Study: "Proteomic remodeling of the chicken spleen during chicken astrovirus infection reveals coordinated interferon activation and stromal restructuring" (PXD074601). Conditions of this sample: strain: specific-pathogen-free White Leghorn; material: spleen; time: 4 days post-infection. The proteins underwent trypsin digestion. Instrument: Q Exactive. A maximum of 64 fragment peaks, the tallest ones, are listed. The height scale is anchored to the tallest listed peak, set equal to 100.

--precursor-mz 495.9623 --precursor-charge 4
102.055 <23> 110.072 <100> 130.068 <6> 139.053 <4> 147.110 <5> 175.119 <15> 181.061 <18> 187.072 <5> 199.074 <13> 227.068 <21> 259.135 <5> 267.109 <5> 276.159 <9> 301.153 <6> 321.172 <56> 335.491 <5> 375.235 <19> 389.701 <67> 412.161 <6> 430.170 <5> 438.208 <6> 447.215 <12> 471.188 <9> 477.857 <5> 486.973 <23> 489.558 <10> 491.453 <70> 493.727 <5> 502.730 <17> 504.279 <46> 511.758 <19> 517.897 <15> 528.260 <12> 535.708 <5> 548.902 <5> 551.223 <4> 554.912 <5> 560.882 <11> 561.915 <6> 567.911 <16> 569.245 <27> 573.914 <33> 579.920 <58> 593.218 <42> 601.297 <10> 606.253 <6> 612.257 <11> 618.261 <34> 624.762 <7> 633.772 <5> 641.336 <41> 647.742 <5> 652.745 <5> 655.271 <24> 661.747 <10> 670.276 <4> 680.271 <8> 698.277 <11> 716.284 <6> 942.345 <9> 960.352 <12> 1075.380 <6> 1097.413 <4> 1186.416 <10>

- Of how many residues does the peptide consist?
  Its length is 16 residues.

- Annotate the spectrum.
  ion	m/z
y1	175.119
y3	375.235
y4	504.279
y5	641.336
y5++	321.172
y6++	389.701
y7++	447.215
y9++	569.245
y10++	633.772
y12+++	517.897
y14+++	579.920
y15+++	618.261
y7-H2O++	438.208
y8-H2O++	502.730
y10-H2O++	624.762
b2-NH3	227.068
b6-NH3	698.277
b8-NH3	942.345
b8-H2O++	471.188
b9-H2O++	535.708
b10-NH3	1186.416
b10-H2O++	593.218
b11-H2O++	661.747
internal-GE	187.072
internal-HE	267.109
immonium E	102.055
immonium H	110.072

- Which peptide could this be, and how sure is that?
  QDGEREEDEDHHEVTR
Confidence: very high

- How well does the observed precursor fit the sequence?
  m/z calculated: 495.9624. Resulting error: -0.2 ppm.

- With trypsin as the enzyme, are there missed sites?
  1 (after R5).